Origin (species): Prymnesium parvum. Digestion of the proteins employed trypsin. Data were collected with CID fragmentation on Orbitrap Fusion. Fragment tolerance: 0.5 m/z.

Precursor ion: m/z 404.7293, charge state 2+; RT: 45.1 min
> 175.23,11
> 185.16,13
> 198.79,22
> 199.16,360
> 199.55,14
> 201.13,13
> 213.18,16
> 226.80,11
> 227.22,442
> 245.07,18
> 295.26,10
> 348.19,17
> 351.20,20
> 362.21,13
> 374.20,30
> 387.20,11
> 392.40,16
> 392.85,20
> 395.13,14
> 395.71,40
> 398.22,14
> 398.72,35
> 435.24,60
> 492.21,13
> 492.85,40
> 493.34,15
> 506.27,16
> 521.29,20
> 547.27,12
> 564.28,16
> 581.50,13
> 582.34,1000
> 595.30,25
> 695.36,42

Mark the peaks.
582.34 is y5, 227.22 is b2, 199.16 is a2, 435.24 is y4, 695.36 is y6, 395.71 is precursor-H2O++, 374.20 is b3

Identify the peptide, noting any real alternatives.
LLFSNSK [99%]

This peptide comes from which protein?
peptidylprolyl isomerase (AB1Y20_021047, A0AB34JJ14), residues 99 to 105.

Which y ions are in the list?
y4, y5 and y6.

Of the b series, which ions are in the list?
b2 and b3.

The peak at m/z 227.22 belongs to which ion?
The ion b2 accounts for m/z 227.22: the first 2 residues (LL), charge 1+.